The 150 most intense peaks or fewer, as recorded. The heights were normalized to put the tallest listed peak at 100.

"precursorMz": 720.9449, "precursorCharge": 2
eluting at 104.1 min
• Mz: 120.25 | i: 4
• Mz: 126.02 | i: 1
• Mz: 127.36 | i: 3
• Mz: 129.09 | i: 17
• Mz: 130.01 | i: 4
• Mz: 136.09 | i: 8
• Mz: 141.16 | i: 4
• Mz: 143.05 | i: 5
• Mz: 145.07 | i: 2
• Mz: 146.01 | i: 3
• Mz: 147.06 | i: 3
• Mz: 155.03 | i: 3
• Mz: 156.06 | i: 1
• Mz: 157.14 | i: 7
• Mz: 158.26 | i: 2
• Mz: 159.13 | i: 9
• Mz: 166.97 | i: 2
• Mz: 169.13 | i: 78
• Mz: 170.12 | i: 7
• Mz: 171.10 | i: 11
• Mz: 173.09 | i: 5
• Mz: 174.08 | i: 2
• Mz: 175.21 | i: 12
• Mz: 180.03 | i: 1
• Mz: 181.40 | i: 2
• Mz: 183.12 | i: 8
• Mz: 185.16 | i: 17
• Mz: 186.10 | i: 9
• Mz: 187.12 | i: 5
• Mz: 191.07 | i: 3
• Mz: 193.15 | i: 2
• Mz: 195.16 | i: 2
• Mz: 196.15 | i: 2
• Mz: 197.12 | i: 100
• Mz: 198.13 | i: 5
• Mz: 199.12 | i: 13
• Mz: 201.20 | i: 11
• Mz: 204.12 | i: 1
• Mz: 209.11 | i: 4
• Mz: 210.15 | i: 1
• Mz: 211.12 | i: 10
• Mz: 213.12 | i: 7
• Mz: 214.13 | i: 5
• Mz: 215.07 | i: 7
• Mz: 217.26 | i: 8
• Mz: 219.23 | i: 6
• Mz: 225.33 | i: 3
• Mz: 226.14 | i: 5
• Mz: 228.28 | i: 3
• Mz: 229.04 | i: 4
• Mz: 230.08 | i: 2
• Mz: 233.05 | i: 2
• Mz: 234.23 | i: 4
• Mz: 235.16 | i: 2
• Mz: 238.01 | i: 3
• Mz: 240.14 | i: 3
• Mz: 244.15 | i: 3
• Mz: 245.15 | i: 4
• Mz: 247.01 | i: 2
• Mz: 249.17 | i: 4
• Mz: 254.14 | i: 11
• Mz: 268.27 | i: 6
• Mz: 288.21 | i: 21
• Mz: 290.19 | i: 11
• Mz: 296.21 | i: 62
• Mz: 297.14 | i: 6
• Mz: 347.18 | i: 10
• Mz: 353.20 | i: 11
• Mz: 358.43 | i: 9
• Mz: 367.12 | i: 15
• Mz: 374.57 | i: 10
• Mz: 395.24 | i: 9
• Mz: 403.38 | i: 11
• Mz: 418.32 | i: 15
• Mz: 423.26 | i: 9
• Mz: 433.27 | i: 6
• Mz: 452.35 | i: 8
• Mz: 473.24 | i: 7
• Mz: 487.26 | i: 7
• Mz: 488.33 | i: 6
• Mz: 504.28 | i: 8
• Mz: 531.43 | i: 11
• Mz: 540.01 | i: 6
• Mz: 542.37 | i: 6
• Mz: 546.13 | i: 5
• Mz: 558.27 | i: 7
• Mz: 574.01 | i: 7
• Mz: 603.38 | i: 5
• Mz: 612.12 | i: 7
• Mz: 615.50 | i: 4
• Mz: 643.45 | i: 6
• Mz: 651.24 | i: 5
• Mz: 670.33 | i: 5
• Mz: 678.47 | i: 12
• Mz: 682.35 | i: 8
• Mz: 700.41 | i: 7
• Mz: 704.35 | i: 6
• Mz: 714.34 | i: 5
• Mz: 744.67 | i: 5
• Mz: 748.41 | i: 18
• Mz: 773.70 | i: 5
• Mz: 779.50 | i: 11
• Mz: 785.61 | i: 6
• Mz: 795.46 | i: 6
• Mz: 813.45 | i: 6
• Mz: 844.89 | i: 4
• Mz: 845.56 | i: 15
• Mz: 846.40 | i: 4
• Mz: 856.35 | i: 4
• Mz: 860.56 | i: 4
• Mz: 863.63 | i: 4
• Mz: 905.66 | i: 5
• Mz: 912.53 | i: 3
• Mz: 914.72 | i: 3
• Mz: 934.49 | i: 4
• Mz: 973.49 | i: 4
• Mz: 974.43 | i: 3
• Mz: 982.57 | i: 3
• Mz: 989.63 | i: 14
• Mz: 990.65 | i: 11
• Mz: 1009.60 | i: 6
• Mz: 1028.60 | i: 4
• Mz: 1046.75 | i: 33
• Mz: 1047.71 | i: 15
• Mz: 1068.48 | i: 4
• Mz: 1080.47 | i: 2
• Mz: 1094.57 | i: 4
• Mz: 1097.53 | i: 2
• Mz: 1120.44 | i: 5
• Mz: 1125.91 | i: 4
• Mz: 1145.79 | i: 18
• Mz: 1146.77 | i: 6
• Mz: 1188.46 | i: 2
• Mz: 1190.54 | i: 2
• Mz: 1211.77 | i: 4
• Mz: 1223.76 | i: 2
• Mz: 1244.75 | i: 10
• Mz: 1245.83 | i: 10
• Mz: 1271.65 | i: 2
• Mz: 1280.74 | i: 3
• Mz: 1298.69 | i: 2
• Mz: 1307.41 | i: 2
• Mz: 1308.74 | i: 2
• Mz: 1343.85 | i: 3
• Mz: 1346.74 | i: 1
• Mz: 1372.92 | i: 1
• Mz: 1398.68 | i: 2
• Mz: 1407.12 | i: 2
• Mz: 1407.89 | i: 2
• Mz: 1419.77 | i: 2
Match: PVVVGPITFLALSK
Confidence in the match: firm, 99%
Runners-up: none
Monoisotopic mass: 1439.8752 Da
Mass error: +0.0 ppm
Intensity explained: 42%
Bond coverage: 12 of 13
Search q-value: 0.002
Organism: Mycolicibacterium smegmatis
Stretches of unproven order: P6-I7
Assigned peaks: 147.06 y(1); 234.23 y(2); 347.18 y(3); 418.32 y(4); 531.43 y(5); 678.47 y(6); 779.50 y(7); 989.63 y(9); 1046.75 y(10); 1145.79 y(11); 1244.75 y(12); 1343.85 y(13); 197.12 b(2); 296.21 b(3); 395.24 b(4); 452.35 b(5); 129.09 y(1)-H2O; 217.26 y(2)-NH3; 1028.60 y(10)-H2O; 169.13 a(2); 268.27 a(3); 120.25 imm. F; 990.65 y(9) isotope; 1047.71 y(10) isotope; 1146.77 y(11) isotope; 1245.83 y(12) isotope

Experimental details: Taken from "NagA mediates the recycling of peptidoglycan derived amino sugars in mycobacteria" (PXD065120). The sample is from Mycolicibacterium smegmatis. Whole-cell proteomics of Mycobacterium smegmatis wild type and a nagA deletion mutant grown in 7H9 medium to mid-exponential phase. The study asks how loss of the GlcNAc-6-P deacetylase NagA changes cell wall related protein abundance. Conditions of this sample: material: whole cells; medium: Middlebrook 7H9; time: mid-exponential phase (OD600 0.8); genotype: wild type. Digestion: trypsin. The instrument used was Orbitrap Fusion. Fragments were measured at unit resolution, so match them within 0.5 m/z.